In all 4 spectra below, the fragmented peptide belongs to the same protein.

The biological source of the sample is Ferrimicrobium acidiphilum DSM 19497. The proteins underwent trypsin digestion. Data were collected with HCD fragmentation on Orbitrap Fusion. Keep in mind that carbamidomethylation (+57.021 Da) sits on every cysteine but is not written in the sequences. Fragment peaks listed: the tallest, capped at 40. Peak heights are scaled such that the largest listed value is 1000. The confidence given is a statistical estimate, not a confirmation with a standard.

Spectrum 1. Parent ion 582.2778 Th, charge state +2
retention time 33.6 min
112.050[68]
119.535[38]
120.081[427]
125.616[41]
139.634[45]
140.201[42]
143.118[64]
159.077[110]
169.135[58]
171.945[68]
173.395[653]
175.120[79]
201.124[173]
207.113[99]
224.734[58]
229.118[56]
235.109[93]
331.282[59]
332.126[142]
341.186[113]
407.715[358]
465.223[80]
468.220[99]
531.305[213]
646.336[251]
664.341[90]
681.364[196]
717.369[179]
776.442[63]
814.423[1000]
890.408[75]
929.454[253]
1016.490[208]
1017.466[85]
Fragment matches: y(1) +R at 175.120 | y(4) +GLW at 531.305 | y(5) +N(deam) at 646.336 | y(6) +A at 717.369 | y(7) +P at 814.423 | y(7) 2+ at 407.715 | y(8) +D at 929.454 | y(8) 2+ at 465.223 | y(9) +S at 1016.490 | b(2) +FS at 235.109 | b(3)-H2O at 332.126 | a(2) at 207.113 | immonium F at 120.081
Ranking: {"FSDPAN(deam)GLWR": 0.99}

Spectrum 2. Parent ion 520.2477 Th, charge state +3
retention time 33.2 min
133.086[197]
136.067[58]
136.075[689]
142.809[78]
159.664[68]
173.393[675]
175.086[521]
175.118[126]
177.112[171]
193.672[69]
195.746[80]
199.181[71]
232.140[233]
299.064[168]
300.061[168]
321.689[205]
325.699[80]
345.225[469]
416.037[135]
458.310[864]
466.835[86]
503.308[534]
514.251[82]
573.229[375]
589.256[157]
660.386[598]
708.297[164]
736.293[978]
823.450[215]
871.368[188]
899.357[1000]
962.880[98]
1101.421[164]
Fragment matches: y(1) +R at 175.118 | y(2) +G at 232.140 | y(3) +L at 345.225 | y(4) +L at 458.310 | y(5) +W(ox) at 660.386 | y(6) +Y at 823.450 | b(5) at 573.229 | b(6) +Y at 736.293 | b(7) +Y at 899.357 | a(6) at 708.297 | parent-H2O 3+ at 514.251 | immonium Y at 136.075
Ranking: {"RDEDGYYW(ox)LLGR": 0.90}

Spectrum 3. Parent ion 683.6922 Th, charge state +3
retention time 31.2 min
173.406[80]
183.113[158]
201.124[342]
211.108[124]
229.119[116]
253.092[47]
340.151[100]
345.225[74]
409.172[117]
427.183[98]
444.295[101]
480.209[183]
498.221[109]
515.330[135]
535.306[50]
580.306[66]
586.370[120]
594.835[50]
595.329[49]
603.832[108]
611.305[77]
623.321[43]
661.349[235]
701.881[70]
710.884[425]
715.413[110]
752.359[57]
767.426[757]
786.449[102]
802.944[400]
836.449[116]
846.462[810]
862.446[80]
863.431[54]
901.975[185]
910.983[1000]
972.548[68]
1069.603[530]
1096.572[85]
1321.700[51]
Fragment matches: y(3) +IGR at 345.225 | y(4) +V at 444.295 | y(5) +A at 515.330 | y(6) +A at 586.370 | y(7) +E at 715.413 | y(8) +A at 786.449 | y(10) +SV at 972.548 | y(11) +P at 1069.603 | y(11) 2+ at 535.306 | y(12) 2+ +H at 603.832 | y(13) +D at 1321.700 | y(13) 2+ at 661.349 | y(14) 2+ +V at 710.884 | y(15) 2+ +L at 767.426 | y(16) 2+ +A at 802.944 | y(17) 2+ +S at 846.462 | y(18) 2+ +E at 910.983 | b(2) +EV at 229.119 | y(12)-H2O 2+ at 594.835 | y(14)-H2O 2+ at 701.881 | y(18)-H2O 2+ at 901.975 | b(2)-H2O at 211.108 | b(3)-H2O at 340.151 | b(4)-H2O at 427.183 | b(5)-H2O at 498.221 | b(6)-H2O at 611.305 | a(2) at 201.124 | internal-DH at 253.092
Ranking: {"EVESALVDHPSVAEAAVIGR": 0.99}

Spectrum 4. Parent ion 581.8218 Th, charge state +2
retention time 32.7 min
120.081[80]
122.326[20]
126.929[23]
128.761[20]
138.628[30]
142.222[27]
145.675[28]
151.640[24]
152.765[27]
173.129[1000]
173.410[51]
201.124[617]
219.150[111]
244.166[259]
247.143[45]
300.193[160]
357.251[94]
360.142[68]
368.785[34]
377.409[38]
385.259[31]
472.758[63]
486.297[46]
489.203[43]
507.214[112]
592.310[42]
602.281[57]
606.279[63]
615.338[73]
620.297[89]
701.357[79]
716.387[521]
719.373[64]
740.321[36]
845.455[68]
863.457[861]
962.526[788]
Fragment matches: y(2) +PK at 244.166 | y(3) +L at 357.251 | y(4) +E at 486.297 | y(5) +E at 615.338 | y(6) +T at 716.387 | y(7) +F at 863.457 | y(8) +V at 962.526 | b(2) +SI at 201.124 | b(3) +V at 300.193 | y(7)-H2O at 845.455 | y(8)-H2O 2+ at 472.758 | a(2) at 173.129 | internal-VF-CO at 219.150 | internal-VF at 247.143 | internal-TEE at 360.142 | internal-FTEE at 507.214 | immonium F at 120.081
Ranking: {"SIVFTEELPK": 0.99}

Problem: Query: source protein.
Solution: Acetate--CoA ligase (acsA2, A0A0D8FRT3).

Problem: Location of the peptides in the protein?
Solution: FSDPANGLWR (493-502), RDEDGYYWLLGR (511-522), EVESALVDHPSVAEAAVIGR (538-557), SIVFTEELPK (602-611).

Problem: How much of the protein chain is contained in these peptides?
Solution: 8% of the protein: 52 of 659 residues.